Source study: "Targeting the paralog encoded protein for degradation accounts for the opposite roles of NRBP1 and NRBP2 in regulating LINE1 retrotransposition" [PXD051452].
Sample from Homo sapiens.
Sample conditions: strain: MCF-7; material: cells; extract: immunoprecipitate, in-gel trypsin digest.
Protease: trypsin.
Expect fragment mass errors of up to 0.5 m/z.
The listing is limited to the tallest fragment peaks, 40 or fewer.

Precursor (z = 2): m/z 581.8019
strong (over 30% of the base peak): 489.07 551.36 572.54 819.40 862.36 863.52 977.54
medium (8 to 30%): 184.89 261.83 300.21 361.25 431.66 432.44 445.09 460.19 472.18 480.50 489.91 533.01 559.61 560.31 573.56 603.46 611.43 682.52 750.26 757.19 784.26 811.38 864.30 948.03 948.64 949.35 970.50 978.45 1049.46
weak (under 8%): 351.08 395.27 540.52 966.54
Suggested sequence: ITESEE(me)VVSR
Match confidence: 85%
Calculated monoisotopic mass: 1161.5877 Da
Precursor mass error: +1.3 ppm
Matched intensity: 26%
Protein: Prelamin-A/C (LMNA, P02545)
Residues: 63-72
Organism: Homo sapiens
Order not shown by the fragments: S4-E5, V8-R10
Peak annotations: y3+ = 361.25 | y4+ = 460.19 | y5+ = 603.46 | y7+ = 819.40 | y8+ = 948.64 | y9+ = 1049.46 | b5+ = 560.31 | b7-H2O+ = 784.26 | b9-H2O+ = 970.50 | precursor-H2O++ = 572.54